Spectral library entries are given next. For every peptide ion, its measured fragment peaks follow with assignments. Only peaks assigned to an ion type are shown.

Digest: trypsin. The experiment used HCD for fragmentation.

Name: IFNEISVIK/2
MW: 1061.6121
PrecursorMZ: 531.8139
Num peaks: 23
147.113 21 y1
201.122 3 int IS
216.098 8 int NE-CO
233.165 84 a2
244.092 24 int NE
260.197 22 y2
261.162 19 b2
262.119 11 int FN
282.181 9 int ISV-H2O
300.191 3 int ISV
357.177 22 int NEI
359.265 10 y3
375.205 3 b3
391.163 12 int FNE
444.211 8 int NEIS
446.297 37 y4
504.250 3 b4
559.381 27 y5
688.427 16 y6
785.441 14 y7-NH3
802.467 100 y7
932.507 8 y8-NH3
949.537 43 y8
Certainty: 0.99

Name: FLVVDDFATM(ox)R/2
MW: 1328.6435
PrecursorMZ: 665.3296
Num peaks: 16
175.119 12 y1
233.165 100 a2
261.160 97 b2
360.229 23 b3
423.205 8 y3
494.240 9 y4
577.310 35 y5-CH4SO
641.305 17 y5
692.339 22 y6-CH4SO
756.334 21 y6
807.363 52 y7-CH4SO
871.361 39 y7
906.430 60 y8-CH4SO
970.432 41 y8
1005.498 51 y9-CH4SO
1069.506 31 y9
Certainty: 0.99

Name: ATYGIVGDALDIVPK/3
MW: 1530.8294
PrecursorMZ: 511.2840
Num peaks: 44
143.117 4 int GI-CO
145.097 8 a2
147.113 12 y1
157.133 6 int AL-CO
171.113 3 int GI
173.055 5 int GD
173.092 9 b2
185.129 2 int AL
185.165 3 int IV-CO
201.123 9 int LD-CO
213.160 2 int IV
221.092 7 int YG
226.155 15 y2-H2O
229.118 11 int LD
237.123 4 int TY-CO
244.093 4 int GDA
244.165 100 y2
265.119 2 int TY
272.124 7 int VGD
300.153 6 int DAL
318.144 4 b3-H2O
322.140 5 int TYG
334.176 8 int YGI
342.203 7 int LDI
343.234 17 y3
365.184 2 a4
375.168 4 b4-H2O
393.176 23 b4
413.239 4 int ALDI
415.183 4 int DALD
433.247 2 int YGIV
456.317 9 y4
478.268 9 a5
488.252 11 b5-H2O
506.261 9 b5
571.344 34 y5
587.316 5 b6-H2O
755.467 7 y7
759.369 2 b8-H2O
777.379 3 b8
830.401 2 b9-H2O
870.491 2 y8
927.514 13 y9
1026.578 3 y10
Certainty: 0.99

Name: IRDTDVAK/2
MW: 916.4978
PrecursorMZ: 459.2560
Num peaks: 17
147.113 28 y1
200.138 2 y2-H2O
218.150 20 y2
253.165 5 b2-NH3
270.192 3 b2
301.150 3 b5^2
317.218 11 y3
385.218 4 b3
486.267 3 b4
533.295 1 y5
584.268 4 b5-NH3
601.294 100 b5
648.319 2 y6
672.363 3 a6
700.363 37 b6
743.405 20 a7
771.400 27 b7
Certainty: 0.99